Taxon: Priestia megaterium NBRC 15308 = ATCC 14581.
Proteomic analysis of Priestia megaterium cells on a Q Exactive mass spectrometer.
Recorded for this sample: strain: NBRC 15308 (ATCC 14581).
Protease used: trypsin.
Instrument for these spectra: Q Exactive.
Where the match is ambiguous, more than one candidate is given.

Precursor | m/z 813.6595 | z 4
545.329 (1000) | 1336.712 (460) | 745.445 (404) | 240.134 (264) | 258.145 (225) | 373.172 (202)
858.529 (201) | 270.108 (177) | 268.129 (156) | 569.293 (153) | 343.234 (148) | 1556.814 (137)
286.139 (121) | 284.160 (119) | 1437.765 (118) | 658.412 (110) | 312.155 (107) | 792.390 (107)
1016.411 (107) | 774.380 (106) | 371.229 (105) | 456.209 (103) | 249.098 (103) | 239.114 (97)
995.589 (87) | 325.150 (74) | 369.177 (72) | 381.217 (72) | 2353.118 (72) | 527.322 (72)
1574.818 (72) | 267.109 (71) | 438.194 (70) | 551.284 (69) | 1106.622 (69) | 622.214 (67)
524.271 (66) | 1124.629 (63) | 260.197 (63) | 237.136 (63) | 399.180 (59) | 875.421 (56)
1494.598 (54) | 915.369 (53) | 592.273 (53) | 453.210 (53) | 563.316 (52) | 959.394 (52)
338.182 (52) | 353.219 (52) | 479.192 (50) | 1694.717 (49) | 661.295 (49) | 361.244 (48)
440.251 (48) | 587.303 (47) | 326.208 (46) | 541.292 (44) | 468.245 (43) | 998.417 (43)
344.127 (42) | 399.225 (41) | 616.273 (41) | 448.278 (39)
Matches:
1) ISGLDTISLGPDMYDVHTPDEHLSIPSTIK (prob. 99%)
Modified residues: none; Formula: C143H227N35O49S; Precursor mass error: +0.7 ppm; Intensity explained: 73%; Cleavages seen: 15 of 29
Peak identities:
- 237.136: VH internal
- 239.114: HT internal
- 240.134: b3-H2O
- 249.098: EH-H2O internal
- 258.145: b3
- 260.197: y2
- 267.109: EH internal
- 270.108: GPD internal
- 286.139: GLD internal
- 338.182: VHT internal
- 343.234: y3-H2O
- 344.127: PDM internal
- 353.219: b4-H2O
- 361.244: y3
- 371.229: b4
- 373.172: SGLD internal
- 399.225: IPST internal
- 448.278: y4
- 453.210: DVHT internal
- 468.245: b5-H2O
- 479.192: PDEH internal
- 527.322: y5-H2O
- 545.329: y5
- 569.293: b6-H2O
- 587.303: b6
- 592.273: PDEHL internal
- 622.214: PDMYD internal
- 658.412: y6
- 745.445: y7
- 858.529: y8
- 995.589: y9
- 1106.622: y10-H2O
- 1124.629: y10
- 1336.712: y12
- 1437.765: y13
- 1556.814: y14-H2O
- 1574.818: y14